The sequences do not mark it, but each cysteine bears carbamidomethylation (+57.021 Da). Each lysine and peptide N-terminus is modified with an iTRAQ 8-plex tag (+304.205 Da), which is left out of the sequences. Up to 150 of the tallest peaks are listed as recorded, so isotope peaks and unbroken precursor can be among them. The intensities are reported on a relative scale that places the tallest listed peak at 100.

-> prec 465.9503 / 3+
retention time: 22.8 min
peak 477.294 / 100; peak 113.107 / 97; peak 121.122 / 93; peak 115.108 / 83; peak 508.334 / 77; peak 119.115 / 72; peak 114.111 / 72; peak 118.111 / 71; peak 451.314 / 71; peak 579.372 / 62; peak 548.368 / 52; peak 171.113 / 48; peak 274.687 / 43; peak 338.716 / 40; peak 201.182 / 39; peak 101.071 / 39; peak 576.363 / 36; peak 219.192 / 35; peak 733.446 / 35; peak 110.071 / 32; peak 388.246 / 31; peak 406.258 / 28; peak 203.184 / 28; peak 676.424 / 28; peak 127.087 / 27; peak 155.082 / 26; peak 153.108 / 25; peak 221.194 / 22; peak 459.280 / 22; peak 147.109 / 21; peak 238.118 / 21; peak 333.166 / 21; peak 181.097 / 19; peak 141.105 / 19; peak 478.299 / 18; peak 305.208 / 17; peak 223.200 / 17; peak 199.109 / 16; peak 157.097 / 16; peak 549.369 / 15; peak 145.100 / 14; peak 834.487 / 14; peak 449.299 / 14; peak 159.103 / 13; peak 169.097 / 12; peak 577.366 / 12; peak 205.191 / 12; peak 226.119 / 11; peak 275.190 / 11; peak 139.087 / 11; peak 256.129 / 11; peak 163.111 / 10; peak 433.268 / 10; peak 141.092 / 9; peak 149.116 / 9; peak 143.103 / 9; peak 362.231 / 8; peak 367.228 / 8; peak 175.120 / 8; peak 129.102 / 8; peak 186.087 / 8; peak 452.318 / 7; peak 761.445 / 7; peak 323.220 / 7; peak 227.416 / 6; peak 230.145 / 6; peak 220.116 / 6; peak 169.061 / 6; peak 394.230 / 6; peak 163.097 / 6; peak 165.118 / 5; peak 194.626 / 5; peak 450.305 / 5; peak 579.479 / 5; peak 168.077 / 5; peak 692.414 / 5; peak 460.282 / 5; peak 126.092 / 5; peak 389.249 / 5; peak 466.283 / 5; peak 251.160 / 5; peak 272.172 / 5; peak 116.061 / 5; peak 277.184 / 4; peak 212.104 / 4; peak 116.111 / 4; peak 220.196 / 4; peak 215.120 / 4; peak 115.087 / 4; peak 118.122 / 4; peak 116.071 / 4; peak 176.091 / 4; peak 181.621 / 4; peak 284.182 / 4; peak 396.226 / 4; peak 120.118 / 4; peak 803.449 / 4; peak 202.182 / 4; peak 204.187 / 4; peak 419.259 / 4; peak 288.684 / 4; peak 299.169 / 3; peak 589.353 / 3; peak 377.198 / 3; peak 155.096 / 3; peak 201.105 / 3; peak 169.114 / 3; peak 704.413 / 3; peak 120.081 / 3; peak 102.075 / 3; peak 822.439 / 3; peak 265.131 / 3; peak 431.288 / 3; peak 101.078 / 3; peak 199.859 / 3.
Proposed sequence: TAVQGSPK, near certain, 99%
Mods: only the fixed ones
Formula: C47[13C]14H106N16[15N]2O18
Bonds covered: 7 of 7
Taxon: Capra hircus
Measured neutral mass: 1394.829 Da
Residues the ladder does not order: none
Ion assignments: 451.314 [y1 +K], 548.368 [y2 +P], 274.687 [y2^2], 692.414 [y4 +GS], 406.258 [b1 +T], 477.294 [b2 +A], 576.363 [b3 +V], 704.413 [b4 +Q], 761.445 [b5 +G], 803.449 [y5-NH3], 459.280 [b2-H2O], 449.299 [a2], 676.424 [a4], 733.446 [a5], 299.169 [internal AVQ], 101.071 [imm. Q], 305.208 [whole tag], 113.107 [reporter ion], 114.111 [reporter ion], 115.108 [reporter ion], 116.111 [reporter ion], 118.111 [reporter ion], 118.122 [reporter ion], 119.115 [reporter ion], 120.118 [reporter ion], 121.122 [reporter ion], 102.075 [imm. Q isotope], 275.190 [y2^2 isotope], 450.305 [a2 isotope], 452.318 [y1 isotope], 460.282 [b2-H2O isotope], 478.299 [b2 isotope], 549.369 [y2 isotope], 577.366 [b3 isotope]

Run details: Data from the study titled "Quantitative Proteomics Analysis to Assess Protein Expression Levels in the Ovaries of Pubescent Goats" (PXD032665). Organism: Capra hircus. Sample details: strain: Anhui white goat; material: ovary; itraq mix: prepubertal and pubertal ovaries. Protein digestion was performed with trypsin. Acquired on Q Exactive HF.